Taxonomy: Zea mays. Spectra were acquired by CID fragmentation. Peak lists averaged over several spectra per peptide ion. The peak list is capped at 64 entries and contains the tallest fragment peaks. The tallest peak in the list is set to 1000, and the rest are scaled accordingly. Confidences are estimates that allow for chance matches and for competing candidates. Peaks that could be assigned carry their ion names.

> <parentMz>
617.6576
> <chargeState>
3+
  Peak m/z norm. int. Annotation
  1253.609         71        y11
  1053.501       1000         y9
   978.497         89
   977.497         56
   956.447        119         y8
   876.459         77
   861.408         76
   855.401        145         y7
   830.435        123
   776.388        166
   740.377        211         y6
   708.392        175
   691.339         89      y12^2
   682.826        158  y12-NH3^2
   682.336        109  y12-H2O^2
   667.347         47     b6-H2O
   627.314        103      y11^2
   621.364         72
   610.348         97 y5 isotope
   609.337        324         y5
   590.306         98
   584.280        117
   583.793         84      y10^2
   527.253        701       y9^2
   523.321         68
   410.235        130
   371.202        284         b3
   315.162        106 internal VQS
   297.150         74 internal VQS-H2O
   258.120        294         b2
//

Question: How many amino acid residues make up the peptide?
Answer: It contains 16 residues.

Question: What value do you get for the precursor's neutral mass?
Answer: With 1.00728 as the proton mass, (m/z − 1.00728) × 3 = 1849.951 Da.

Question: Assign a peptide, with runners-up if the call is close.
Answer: {"AWLVQSIPTDMPHLSR": 0.99}

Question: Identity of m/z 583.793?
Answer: m/z 583.793 = y10^2; the last 10 residues (IPTDMPHLSR), charge 2+.